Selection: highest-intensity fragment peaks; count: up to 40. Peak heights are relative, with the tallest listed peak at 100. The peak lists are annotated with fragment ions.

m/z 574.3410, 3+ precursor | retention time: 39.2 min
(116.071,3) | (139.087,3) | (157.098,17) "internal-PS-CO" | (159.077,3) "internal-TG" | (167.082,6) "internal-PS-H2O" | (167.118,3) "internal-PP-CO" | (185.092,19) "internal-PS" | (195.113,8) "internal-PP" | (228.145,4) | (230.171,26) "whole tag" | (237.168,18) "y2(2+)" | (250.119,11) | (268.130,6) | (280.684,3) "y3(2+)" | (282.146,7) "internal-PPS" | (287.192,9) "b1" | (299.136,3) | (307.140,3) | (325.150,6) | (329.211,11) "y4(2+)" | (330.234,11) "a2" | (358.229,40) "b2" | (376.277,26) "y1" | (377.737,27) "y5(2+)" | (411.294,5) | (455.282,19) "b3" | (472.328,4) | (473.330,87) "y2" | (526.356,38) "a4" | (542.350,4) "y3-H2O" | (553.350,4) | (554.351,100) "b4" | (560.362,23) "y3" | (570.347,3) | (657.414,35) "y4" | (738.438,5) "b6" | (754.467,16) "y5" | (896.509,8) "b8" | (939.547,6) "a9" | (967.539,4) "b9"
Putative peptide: (tmt)-GAPVPSTGAPPSPK(tmt) 0.99
Explained intensity: 91%; Source protein: Nascent polypeptide-associated complex subunit alpha, muscle-specific form (Naca, P70670); Protein positions: 754-767; Measured neutral mass: 1720.001 Da; Residues whose order the peaks leave open: P5-S6, T7-G8

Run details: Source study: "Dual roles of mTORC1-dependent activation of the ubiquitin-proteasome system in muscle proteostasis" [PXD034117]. Taxonomy: Mus musculus. The sample: material: skeletal muscle. Proteolysis was carried out with trypsin. Acquired on Q Exactive HF.